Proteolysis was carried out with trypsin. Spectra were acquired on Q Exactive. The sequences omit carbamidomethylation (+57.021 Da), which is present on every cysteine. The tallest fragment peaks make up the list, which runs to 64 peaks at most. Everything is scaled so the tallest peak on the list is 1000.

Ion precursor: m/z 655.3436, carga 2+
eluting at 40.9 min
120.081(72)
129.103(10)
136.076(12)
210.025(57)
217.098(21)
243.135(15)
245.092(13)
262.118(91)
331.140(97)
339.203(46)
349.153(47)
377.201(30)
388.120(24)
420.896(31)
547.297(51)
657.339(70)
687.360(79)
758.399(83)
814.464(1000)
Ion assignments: 377.201 (y3) | 814.464 (y8) | 262.118 (b2) | 349.153 (b3) | 129.103 (y1-H2O) | 245.092 (b2-NH3) | 331.140 (b3-H2O) | 339.203 (int(PAAV)) | 120.081 (F immonium)
Interpretation: FNSFPAAVVTEK
Est. probability: 90%
Modified residues: none
Formula: C61H92N14O18
Mass error: +0.9 ppm
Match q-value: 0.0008
Precursor neutral mass: 1308.673 Da
Order taken from the database: F1-N2, P5-V9, T10-K12